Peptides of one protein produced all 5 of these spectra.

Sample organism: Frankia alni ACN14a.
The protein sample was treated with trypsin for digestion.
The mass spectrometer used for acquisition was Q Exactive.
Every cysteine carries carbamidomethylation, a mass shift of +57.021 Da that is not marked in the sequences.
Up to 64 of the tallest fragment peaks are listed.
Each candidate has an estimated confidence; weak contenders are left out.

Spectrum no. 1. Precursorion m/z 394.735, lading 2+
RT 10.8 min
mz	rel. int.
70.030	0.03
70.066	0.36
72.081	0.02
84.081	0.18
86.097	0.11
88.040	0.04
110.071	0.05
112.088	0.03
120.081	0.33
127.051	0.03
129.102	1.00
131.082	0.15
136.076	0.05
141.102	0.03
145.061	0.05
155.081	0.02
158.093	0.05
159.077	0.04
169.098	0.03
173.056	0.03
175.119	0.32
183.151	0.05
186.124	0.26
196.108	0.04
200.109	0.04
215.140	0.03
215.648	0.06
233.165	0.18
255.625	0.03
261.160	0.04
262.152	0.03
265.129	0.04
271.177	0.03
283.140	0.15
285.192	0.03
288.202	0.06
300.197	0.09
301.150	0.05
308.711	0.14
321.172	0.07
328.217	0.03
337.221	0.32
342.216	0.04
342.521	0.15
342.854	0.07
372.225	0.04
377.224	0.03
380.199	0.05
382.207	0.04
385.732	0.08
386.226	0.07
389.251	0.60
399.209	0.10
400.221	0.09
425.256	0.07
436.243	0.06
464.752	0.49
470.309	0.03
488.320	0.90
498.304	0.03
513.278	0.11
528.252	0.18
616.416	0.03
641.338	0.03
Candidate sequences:
  DGKVTIR | 0.99
Marked peaks:
m/z 175.119: y1 +R
m/z 288.202: y2 +I
m/z 389.251: y3 +T
m/z 488.320: y4 +V
m/z 616.416: y5 +K
m/z 308.711: y5++
m/z 337.221: y6++ +G
m/z 173.056: b2 +DG
m/z 301.150: b3 +K
m/z 400.221: b4 +V
m/z 158.093: y1-NH3
m/z 271.177: y2-NH3
m/z 372.225: y3-NH3
m/z 470.309: y4-H2O
m/z 300.197: y5-NH3++
m/z 328.217: y6-H2O++
m/z 283.140: b3-H2O
m/z 382.207: b4-H2O
m/z 88.040: a1
m/z 145.061: a2
m/z 385.732: precursor-H2O++
m/z 386.226: precursor-NH3++
m/z 186.124: int GK
m/z 215.140: int TI
m/z 285.192: int GKV
m/z 72.081: Imm-V
m/z 84.081: Imm-K-NH3
m/z 86.097: Imm-L/I
m/z 112.088: Imm-R-NH3

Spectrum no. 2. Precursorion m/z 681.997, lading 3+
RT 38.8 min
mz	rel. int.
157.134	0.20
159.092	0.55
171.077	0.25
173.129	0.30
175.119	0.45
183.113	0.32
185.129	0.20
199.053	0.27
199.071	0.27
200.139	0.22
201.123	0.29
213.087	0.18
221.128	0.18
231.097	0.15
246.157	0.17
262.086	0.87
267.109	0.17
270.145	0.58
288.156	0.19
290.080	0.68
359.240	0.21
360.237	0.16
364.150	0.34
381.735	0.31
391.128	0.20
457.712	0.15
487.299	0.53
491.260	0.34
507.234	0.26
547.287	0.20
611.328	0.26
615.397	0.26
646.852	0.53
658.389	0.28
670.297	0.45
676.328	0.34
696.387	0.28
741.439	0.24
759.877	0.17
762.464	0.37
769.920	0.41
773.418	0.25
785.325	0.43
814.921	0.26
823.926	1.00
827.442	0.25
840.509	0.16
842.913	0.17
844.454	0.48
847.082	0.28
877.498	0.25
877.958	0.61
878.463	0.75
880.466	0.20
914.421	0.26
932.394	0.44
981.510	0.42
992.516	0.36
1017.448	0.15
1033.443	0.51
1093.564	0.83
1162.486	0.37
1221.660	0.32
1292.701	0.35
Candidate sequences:
  CETDFVAKTDDFKQLAR | 0.99
Marked peaks:
m/z 175.119: y1 +R
m/z 246.157: y2 +A
m/z 359.240: y3 +L
m/z 487.299: y4 +Q
m/z 615.397: y5 +K
m/z 762.464: y6 +F
m/z 381.735: y6++
m/z 992.516: y8 +DD
m/z 1093.564: y9 +T
m/z 547.287: y9++
m/z 1221.660: y10 +K
m/z 611.328: y10++
m/z 1292.701: y11 +A
m/z 646.852: y11++
m/z 696.387: y12++ +V
m/z 769.920: y13++ +F
m/z 827.442: y14++ +D
m/z 877.958: y15++ +T
m/z 290.080: b2 +CE
m/z 391.128: b3 +T
m/z 262.086: a2
m/z 676.328: precursor-NH3+++
m/z 157.134: int LA-CO
m/z 185.129: int LA
m/z 200.139: int AK
m/z 213.087: int ET-H2O
m/z 231.097: int ET
m/z 364.150: int TDF
m/z 878.463: y15++ isotope

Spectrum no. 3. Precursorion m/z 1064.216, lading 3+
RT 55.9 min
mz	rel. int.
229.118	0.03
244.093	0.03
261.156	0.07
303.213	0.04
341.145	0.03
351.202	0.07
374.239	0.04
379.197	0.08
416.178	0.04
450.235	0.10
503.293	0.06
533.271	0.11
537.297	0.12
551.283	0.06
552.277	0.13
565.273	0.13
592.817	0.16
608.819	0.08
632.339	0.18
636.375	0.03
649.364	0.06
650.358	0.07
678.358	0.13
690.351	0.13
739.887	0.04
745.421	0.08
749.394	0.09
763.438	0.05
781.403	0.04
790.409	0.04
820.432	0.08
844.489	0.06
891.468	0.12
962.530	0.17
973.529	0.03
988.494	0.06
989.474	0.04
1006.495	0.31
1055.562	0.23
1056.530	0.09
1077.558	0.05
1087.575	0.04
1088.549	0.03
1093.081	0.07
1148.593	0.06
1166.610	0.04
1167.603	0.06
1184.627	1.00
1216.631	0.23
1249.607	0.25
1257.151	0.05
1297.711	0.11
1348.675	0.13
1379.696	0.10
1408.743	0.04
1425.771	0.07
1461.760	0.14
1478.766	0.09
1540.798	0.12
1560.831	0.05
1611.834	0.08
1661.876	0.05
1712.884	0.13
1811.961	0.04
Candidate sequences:
  DLAQHIAAADPLYVTADQIPNEVLEAERK | 0.99
Marked peaks:
m/z 303.213: y2 +RK
m/z 503.293: y4 +AE
m/z 632.339: y5 +E
m/z 745.421: y6 +L
m/z 844.489: y7 +V
m/z 973.529: y8 +E
m/z 1087.575: y9 +N
m/z 1184.627: y10 +P
m/z 592.817: y10++
m/z 1297.711: y11 +I
m/z 649.364: y11++
m/z 1425.771: y12 +Q
m/z 1540.798: y13 +D
m/z 1611.834: y14 +A
m/z 1712.884: y15 +T
m/z 1811.961: y16 +V
m/z 1093.081: y19++ +PLY
m/z 1257.151: y23++
m/z 229.118: b2 +DL
m/z 565.273: b5 +AQH
m/z 678.358: b6 +I
m/z 749.394: b7 +A
m/z 820.432: b8 +A
m/z 891.468: b9 +A
m/z 1006.495: b10 +D
m/z 552.277: b11++ +P
m/z 1216.631: b12 +L
m/z 608.819: b12++
m/z 1379.696: b13 +Y
m/z 690.351: b13++
m/z 1478.766: b14 +V
m/z 739.887: b14++
m/z 790.409: b15++ +T
m/z 1166.610: y10-H2O
m/z 1167.603: y10-NH3
m/z 1408.743: y12-NH3
m/z 988.494: b10-H2O
m/z 989.474: b10-NH3
m/z 781.403: b15-H2O++
m/z 650.358: a6
m/z 244.093: int DQ
m/z 341.145: int PNE
m/z 416.178: int TADQ
Likely also present: QPGLATVLVGDDPASAVYIGGK (2+, m/z 1064.57): y3 261.156, y4 374.239, y6 636.375, y10 962.530, y11 1077.558, y13 1249.607, y14 1348.675, y15 1461.760, y16 1560.831, y17 1661.876

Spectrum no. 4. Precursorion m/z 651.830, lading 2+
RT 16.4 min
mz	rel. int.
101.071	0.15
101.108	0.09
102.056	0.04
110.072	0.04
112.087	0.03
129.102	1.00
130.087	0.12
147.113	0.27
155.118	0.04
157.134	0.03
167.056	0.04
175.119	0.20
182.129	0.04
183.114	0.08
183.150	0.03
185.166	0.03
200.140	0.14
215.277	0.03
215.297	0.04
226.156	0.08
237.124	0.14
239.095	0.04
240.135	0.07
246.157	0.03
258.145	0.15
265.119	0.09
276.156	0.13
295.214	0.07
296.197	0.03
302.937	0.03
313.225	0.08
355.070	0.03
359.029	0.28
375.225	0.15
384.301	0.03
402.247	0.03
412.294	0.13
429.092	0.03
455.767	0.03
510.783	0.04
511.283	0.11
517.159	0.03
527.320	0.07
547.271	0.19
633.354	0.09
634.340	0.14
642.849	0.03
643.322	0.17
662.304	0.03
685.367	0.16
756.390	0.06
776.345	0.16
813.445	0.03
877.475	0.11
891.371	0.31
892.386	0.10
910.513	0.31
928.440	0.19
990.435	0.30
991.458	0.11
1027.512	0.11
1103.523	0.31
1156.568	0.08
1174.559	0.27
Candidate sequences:
  KALVDNDGDVEK | 0.99
Marked peaks:
m/z 147.113: y1 +K
m/z 276.156: y2 +E
m/z 375.225: y3 +V
m/z 547.271: y5 +GD
m/z 662.304: y6 +D
m/z 776.345: y7 +N
m/z 891.371: y8 +D
m/z 990.435: y9 +V
m/z 1103.523: y10 +L
m/z 1174.559: y11 +A
m/z 200.140: b2 +KA
m/z 313.225: b3 +L
m/z 412.294: b4 +V
m/z 527.320: b5 +D
m/z 756.390: b7 +ND
m/z 928.440: b9 +GD
m/z 1027.512: b10 +V
m/z 129.102: y1-H2O
m/z 130.087: y1-NH3
m/z 258.145: y2-H2O
m/z 182.129: b2-H2O
m/z 183.114: b2-NH3
m/z 295.214: b3-H2O
m/z 296.197: b3-NH3
m/z 101.108: a1
m/z 384.301: a4
m/z 643.322: precursor-NH3++
m/z 102.056: Imm-E

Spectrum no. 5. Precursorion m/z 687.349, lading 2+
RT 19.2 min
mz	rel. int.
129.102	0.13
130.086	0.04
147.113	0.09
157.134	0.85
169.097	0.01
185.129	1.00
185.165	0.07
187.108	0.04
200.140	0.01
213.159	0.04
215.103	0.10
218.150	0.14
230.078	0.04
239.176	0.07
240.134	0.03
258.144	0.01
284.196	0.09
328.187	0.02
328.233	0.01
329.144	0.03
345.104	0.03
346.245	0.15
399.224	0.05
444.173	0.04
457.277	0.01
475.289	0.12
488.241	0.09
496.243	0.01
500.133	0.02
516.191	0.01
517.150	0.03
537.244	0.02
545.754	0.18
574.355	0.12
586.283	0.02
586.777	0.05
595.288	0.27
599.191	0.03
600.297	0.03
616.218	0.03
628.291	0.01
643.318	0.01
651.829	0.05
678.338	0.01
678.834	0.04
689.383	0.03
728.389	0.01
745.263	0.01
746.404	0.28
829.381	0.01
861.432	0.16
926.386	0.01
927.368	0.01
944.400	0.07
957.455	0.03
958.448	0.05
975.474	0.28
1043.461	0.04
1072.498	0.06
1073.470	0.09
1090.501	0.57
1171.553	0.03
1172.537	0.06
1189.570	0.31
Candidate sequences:
  ALVDNDGDVEKAK | 0.99
Marked peaks:
m/z 147.113: y1 +K
m/z 218.150: y2 +A
m/z 346.245: y3 +K
m/z 475.289: y4 +E
m/z 574.355: y5 +V
m/z 689.383: y6 +D
m/z 746.404: y7 +G
m/z 861.432: y8 +D
m/z 975.474: y9 +N
m/z 488.241: y9++
m/z 1090.501: y10 +D
m/z 545.754: y10++
m/z 1189.570: y11 +V
m/z 595.288: y11++
m/z 651.829: y12++ +L
m/z 185.129: b2 +AL
m/z 284.196: b3 +V
m/z 399.224: b4 +D
m/z 628.291: b6 +ND
m/z 129.102: y1-H2O
m/z 130.086: y1-NH3
m/z 200.140: y2-H2O
m/z 328.233: y3-H2O
m/z 457.277: y4-H2O
m/z 728.389: y7-H2O
m/z 957.455: y9-H2O
m/z 958.448: y9-NH3
m/z 1072.498: y10-H2O
m/z 1073.470: y10-NH3
m/z 537.244: y10-NH3++
m/z 1171.553: y11-H2O
m/z 1172.537: y11-NH3
m/z 586.283: y11-H2O++
m/z 586.777: y11-NH3++
m/z 643.318: y12-NH3++
m/z 496.243: b5-NH3
m/z 157.134: a2
m/z 600.297: a6
m/z 678.338: precursor-H2O++
m/z 678.834: precursor-NH3++
m/z 185.165: int LV-CO
m/z 187.108: int VD-CO
m/z 213.159: int LV
m/z 215.103: int VD
m/z 230.078: int DN
m/z 240.134: int EK-H2O
m/z 258.144: int EK
m/z 328.187: int LVD
m/z 329.144: int VDN
m/z 345.104: int DND
m/z 444.173: int VDND

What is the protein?
Elongation factor Ts (tsf, Q0RDQ5).

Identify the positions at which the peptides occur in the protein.
KALVDNDGDVEK (25-36), ALVDNDGDVEKAK (26-38), CETDFVAKTDDFKQLAR (85-101), DLAQHIAAADPLYVTADQIPNEVLEAERK (102-130), DGKVTIR (171-177).

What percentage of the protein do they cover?
covered=67; length=204 residues; coverage=33%